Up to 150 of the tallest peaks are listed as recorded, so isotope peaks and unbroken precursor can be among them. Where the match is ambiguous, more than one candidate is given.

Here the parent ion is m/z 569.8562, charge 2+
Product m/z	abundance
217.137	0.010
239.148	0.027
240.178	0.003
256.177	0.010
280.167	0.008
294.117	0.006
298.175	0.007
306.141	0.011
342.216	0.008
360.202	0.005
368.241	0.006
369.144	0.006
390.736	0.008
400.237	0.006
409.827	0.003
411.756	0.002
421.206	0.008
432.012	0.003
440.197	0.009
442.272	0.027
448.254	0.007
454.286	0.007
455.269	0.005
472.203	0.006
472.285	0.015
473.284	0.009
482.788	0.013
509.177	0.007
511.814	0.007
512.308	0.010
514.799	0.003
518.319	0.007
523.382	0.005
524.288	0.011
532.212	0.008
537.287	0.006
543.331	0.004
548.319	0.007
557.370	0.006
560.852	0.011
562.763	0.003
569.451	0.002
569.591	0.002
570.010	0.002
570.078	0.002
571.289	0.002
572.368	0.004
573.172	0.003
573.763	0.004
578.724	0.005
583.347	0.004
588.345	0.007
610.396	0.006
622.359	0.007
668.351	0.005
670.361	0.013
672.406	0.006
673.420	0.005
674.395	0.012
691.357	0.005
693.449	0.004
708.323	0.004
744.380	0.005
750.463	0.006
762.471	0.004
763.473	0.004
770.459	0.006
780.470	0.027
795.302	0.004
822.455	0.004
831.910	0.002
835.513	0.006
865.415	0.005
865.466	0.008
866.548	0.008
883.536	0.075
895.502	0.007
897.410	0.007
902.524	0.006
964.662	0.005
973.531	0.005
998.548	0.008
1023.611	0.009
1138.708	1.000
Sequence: VRPVVAASLAR - 60%
Precursor neutral mass: 1137.698 Da
Fragment annotation: precursor (1138.708); y9 (883.536); b2-NH3 (239.148); y9++ (442.272); b8 (780.470); precursor-H2O++ (560.852); b2 (256.177); b8++ (390.736); y3-NH3 (342.216); y6 (588.345); y10-NH3++ (511.814); b8-H2O (762.471); b8-H2O M+1 (763.473); b7 (693.449)

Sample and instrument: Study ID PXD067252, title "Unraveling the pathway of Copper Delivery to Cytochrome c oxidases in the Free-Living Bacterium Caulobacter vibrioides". Species sampled: Caulobacter vibrioides NA1000. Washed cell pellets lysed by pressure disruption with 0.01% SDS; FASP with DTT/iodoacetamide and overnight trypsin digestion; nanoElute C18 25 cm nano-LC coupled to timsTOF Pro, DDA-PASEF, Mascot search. Sample conditions: strain: NA1000; material: whole cells. Proteins were cut into peptides with trypsin. Instrument for these spectra: timsTOF Pro.